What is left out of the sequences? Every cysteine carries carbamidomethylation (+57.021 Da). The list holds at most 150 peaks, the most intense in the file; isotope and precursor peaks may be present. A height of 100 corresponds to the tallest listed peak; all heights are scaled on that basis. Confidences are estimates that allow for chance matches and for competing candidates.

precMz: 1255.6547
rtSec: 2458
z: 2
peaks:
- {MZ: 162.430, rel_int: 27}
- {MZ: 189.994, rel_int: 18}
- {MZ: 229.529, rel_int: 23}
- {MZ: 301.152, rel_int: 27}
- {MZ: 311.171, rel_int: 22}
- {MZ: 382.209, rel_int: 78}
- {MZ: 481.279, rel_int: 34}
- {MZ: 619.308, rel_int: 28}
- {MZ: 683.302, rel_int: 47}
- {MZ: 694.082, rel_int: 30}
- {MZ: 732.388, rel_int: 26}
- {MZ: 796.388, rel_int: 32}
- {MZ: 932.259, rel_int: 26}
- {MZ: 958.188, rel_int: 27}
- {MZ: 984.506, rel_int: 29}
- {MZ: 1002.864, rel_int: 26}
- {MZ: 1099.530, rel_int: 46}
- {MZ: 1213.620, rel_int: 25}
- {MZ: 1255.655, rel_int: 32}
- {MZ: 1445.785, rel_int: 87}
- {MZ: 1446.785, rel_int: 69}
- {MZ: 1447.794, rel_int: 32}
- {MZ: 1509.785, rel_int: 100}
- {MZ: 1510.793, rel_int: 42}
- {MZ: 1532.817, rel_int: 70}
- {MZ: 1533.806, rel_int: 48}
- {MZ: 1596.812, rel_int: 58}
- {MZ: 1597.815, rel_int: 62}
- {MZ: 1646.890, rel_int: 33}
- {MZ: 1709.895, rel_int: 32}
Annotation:
ion	m/z
y14	1509.785
y14-CH4SO	1445.785
b5-H2O	382.209
y15-CH4SO	1532.817
y14-CH4SO iso1	1446.785
y15 iso1	1597.815
y15	1596.812
y6	683.302
y10	1099.530
y14 iso1	1510.793
b6-H2O	481.279
parent 2+	1255.655
y14-CH4SO iso2	1447.794
y16	1709.895
y7	796.388
b11-NH3	984.506
y6-CH4SO	619.308
int(VSN)	301.152
y7-CH4SO	732.388
Rank 1: VAAGTVSNTISPSLLTTTLTM[Oxidation]NSSK (confidence 0.90)
Modifications: oxidation on M21
Chemical formula: C105H184N28O40S
Cleavages seen: 6 of 24
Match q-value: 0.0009
Species: Flavobacterium johnsoniae
Precursor neutral mass: 2509.295 Da
Order not shown by the fragments: V1-T9, P12-L15, T20-K25

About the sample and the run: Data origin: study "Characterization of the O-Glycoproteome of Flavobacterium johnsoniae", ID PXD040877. The material is from Flavobacterium johnsoniae UW101. The digesting enzyme was trypsin. Acquisition instrument: Orbitrap Fusion Lumos.